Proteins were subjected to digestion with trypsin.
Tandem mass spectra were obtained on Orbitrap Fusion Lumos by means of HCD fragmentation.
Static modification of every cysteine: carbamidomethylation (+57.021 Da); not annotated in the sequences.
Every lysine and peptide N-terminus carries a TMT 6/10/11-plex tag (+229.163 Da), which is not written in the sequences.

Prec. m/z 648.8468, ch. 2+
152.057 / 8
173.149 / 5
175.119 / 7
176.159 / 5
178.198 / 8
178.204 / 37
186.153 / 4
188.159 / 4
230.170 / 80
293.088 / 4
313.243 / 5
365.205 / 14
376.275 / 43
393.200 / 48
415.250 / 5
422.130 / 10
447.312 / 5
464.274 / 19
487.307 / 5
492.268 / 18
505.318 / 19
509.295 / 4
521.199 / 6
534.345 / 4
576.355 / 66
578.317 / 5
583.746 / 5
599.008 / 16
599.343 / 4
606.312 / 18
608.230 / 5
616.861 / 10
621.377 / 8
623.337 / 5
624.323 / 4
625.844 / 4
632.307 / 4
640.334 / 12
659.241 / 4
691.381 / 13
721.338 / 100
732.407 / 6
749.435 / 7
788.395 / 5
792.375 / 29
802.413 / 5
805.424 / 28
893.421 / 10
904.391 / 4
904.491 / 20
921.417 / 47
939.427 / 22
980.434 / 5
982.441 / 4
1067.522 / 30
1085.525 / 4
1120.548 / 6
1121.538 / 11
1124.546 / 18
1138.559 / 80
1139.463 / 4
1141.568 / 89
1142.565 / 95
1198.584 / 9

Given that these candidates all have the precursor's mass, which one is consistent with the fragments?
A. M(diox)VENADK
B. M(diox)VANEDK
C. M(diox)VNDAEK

Choice C (M(diox)VNDAEK). Matched b and y ion counts: 6 for A, 6 for B and 12 for C.

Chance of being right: 0.90
Peaks accounted for: 721.338: b4, 230.170: whole tag, 576.355: y3, 393.200: b1, 921.417: b6, 376.275: y1, 792.375: b5, 805.424: y5, 904.491: y6, 505.318: y2, 464.274: a2, 606.312: b3, 492.268: b2, 365.205: a1, 691.381: y4, 640.334: precursor-NH3++, 893.421: a6, 578.317: a3, 487.307: y2-H2O, 788.395: y5-NH3, 904.391: b6-NH3